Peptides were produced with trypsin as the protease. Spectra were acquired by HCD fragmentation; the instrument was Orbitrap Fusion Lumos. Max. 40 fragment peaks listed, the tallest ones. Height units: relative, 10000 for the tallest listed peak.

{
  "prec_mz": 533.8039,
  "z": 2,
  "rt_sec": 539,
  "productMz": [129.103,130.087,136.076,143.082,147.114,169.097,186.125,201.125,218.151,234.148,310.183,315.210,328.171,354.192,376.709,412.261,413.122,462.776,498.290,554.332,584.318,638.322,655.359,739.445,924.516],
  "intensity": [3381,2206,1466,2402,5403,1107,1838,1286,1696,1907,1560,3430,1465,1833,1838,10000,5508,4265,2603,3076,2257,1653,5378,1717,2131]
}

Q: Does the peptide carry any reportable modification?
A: Yes, the peptide is modified: carbamidomethylation on K5.

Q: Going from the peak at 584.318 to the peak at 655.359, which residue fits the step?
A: Peak-to-peak difference 71.041; matches alanine (A), residue mass 71.037.

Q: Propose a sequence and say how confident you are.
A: AAGQK[+57.0215]AAPPAK
Confidence in the match: good

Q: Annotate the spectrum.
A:
- y1-H2O, 129.103
- y1-NH3, 130.087
- b2, 143.082
- y1, 147.114
- internal AP, 169.097
- y2-NH3, 201.125
- y2, 218.151
- y3, 315.210
- b8²⁺, 376.709
- y4, 412.261
- y9²⁺, 462.776
- y10²⁺, 498.290
- y6, 554.332
- b6, 584.318
- b7-NH3, 638.322
- b7, 655.359
- y7, 739.445
- y9, 924.516

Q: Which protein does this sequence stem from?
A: Large ribosomal subunit protein eL14 (Rpl14, Q9CR57), residues 185 to 195 (not unique: other genes encoding it, 1).

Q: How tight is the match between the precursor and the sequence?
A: The error is +0.1 ppm, given a calculated m/z of 533.8038.

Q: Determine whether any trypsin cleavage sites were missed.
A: Count: 0.